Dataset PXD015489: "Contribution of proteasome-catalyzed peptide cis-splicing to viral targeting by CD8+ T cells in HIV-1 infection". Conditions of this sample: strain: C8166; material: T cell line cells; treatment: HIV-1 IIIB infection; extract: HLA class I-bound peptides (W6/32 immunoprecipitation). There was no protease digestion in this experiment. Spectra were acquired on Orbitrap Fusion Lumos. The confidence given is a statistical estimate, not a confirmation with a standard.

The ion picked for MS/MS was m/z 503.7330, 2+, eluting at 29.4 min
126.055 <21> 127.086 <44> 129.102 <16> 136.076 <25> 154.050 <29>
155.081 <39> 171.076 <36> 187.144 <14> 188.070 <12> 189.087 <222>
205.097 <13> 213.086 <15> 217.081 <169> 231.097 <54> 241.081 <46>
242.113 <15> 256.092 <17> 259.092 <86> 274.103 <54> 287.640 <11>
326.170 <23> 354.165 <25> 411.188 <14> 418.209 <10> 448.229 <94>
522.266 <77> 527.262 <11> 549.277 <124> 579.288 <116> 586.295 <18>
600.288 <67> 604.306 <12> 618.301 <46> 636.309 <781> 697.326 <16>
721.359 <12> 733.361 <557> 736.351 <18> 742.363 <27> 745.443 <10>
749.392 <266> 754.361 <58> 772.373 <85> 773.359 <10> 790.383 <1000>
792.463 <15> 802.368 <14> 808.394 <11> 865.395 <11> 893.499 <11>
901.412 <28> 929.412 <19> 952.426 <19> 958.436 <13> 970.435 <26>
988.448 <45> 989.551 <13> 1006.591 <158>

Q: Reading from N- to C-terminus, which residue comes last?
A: It is tryptophan (W).

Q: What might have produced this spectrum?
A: {"SEGPSTSRW": "secure, 99%"}

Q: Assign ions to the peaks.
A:
- int GP-CO, 127.086
- int GP, 155.081
- a2, 189.087
- y1, 205.097
- b2, 217.081
- int GPS, 242.113
- b3-H2O, 256.092
- b3, 274.103
- y3, 448.229
- y4, 549.277
- y5-H2O, 618.301
- y5, 636.309
- y6, 733.361
- y7-H2O, 772.373
- y7-NH3, 773.359
- y7, 790.383
- b8, 802.368
- y8-H2O, 901.412

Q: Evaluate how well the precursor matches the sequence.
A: The calculated m/z comes out at 503.7331, for an error of -0.1 ppm.

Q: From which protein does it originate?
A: Forkhead box protein M1 (FOXM1, Q08050), residues 563 to 571.

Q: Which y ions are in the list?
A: y1, y3, y4, y5, y6 and y7.